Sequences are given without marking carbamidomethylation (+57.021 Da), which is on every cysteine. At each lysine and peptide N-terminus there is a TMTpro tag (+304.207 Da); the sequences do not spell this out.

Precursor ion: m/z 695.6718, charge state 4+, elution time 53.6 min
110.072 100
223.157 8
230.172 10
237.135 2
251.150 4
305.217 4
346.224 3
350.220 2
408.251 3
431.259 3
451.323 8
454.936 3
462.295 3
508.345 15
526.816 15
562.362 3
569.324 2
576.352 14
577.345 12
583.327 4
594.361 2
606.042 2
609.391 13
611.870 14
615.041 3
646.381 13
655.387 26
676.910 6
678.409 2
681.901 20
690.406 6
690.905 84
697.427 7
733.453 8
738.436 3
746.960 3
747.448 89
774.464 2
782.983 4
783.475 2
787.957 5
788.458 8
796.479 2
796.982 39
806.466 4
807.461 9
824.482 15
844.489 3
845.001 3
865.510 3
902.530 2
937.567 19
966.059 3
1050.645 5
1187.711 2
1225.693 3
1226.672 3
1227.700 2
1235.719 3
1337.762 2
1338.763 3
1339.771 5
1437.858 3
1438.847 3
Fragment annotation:
m/z 110.072: imm. H
m/z 747.448: b9++
m/z 690.905: b8++
m/z 796.982: b10++
m/z 655.387: b7++
m/z 681.901: b8-H2O++
m/z 937.567: y6
m/z 526.816: b4++
m/z 508.345: y2
m/z 824.482: y5
m/z 576.352: b5++
m/z 611.870: b6++
m/z 609.391: y3
m/z 646.381: b7-H2O++
m/z 577.345: b11+++
m/z 807.461: y5-NH3
m/z 223.157: internal-HI-CO
m/z 451.323: y1
m/z 1050.645: y7
m/z 305.217: tag ion
m/z 251.150: internal-HI
m/z 806.466: y5-H2O
m/z 615.041: b12+++
m/z 738.436: b9-H2O++
m/z 865.510: b11++
m/z 462.295: b3++
m/z 237.135: internal-VH
m/z 678.409: y4-H2O
m/z 1187.711: y8
m/z 350.220: internal-LVH
m/z 594.361: y8++
Leading candidate: GKEEVASALVHILQSTGK
P(correct): 0.98
Modified residues: only the fixed ones; Calculated monoisotopic mass: 2778.6425 Da; Precursor error: +5.6 ppm; Intensity explained: 81%; Backbone bonds with an ion: 14 of 17; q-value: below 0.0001; Species: Mus musculus; Neutral mass: 2778.658 Da

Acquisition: The sample material stems from Mus musculus. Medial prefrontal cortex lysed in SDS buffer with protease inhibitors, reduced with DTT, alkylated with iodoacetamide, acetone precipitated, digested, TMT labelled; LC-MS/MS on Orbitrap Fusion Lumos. The sample: material: medial prefrontal cortex. The proteins had been digested by trypsin. The mass spectrometer used for acquisition was Orbitrap Fusion Lumos.